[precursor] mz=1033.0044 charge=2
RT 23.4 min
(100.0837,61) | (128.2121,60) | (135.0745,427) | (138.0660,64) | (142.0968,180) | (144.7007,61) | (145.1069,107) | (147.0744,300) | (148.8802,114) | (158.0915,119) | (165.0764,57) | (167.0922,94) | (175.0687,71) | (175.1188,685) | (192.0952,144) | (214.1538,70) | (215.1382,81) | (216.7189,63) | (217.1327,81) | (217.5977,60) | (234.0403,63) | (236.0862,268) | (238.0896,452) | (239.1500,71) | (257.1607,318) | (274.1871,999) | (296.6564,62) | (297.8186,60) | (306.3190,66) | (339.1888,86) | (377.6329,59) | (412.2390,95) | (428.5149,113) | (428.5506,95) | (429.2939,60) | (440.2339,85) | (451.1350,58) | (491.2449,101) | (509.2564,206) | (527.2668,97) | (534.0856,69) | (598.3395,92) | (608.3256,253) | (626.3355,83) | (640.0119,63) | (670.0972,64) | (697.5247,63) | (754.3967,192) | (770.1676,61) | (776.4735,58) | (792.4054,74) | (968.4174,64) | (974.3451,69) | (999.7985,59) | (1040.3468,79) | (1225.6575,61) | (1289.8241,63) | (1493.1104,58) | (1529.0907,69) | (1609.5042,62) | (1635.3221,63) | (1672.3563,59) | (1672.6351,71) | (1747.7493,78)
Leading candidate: [iTRAQ4plex]-H[Carbamidomethyl]TSVQTTSSGSGPFTDVR
Certainty: possible
Also possible: n/a
Observed mass: 2063.994 Da
Assignments: 274.19 [y2] | 175.12 [y1] | 257.16 [y2-NH3] | 608.33 [b4-H2O] | 509.26 [b3-H2O] | 754.40 [b5] | 158.09 [y1-NH3] | 527.27 [b3] | 412.24 [a2] | 598.34 [a4] | 339.19 [b1] | 440.23 [b2] | 626.34 [b4]

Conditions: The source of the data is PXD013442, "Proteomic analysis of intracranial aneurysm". This one is from Homo sapiens. Conditions of this sample: material: brain vessel tissue; groups in itraq mix: control and three intracranial aneurysm subgroups (pooled). Enzyme: trypsin. Mass spectrometer: LTQ Orbitrap. Fragmentation method: HCD.